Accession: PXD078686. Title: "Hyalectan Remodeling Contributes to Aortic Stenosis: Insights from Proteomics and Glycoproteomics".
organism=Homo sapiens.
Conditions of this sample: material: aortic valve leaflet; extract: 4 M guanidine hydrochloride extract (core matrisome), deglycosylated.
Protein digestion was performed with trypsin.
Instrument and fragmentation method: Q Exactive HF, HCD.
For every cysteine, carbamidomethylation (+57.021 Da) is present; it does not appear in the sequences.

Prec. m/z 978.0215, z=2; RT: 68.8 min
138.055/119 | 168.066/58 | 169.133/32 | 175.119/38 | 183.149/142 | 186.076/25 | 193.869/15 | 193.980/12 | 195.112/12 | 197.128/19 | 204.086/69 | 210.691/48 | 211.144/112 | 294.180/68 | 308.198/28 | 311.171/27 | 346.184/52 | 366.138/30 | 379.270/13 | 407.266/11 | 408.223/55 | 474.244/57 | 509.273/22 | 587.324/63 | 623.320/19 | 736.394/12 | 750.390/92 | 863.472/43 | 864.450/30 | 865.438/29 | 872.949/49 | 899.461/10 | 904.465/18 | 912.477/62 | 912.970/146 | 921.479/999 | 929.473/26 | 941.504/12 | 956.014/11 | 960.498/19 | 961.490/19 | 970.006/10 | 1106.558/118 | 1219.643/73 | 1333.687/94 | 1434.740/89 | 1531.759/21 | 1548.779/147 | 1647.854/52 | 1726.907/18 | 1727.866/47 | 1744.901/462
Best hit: IPPVNTNLENLYLQGNR 99%
Mods: none
Calculated monoisotopic mass: 1954.0272 Da
Precursor mass error: +0.6 ppm
Bond coverage: 14 of 16
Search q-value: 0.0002
Protein: Fibromodulin (FMOD, Q06828)
Location: 308-324
Protein's organism: Homo sapiens
Neutral mass: 1954.028 Da
Peak annotations:
- 169.133: internal-PV-CO
- 175.119: y1+
- 183.149: a2+
- 195.112: internal-PP
- 197.128: internal-PV
- 211.144: b2+
- 294.180: internal-PPV
- 308.198: b3+
- 311.171: internal-PVN
- 346.184: y3+
- 379.270: a4+
- 407.266: b4+
- 408.223: internal-PPVN
- 474.244: y4+
- 509.273: internal-PPVNT
- 587.324: y5+
- 623.320: internal-PPVNTN
- 736.394: b7+
- 750.390: y6+
- 863.472: y7+
- 864.450: y15-NH3++
- 872.949: y15++
- 912.477: y16-H2O++
- 912.970: y16-NH3++
- 921.479: y16++
- 961.490: b9-NH3+
- 1106.558: y9+
- 1219.643: y10+
- 1333.687: y11+
- 1434.740: y12+
- 1531.759: y13-NH3+
- 1548.779: y13+
- 1647.854: y14+
- 1726.907: y15-H2O+
- 1727.866: y15-NH3+
- 1744.901: y15+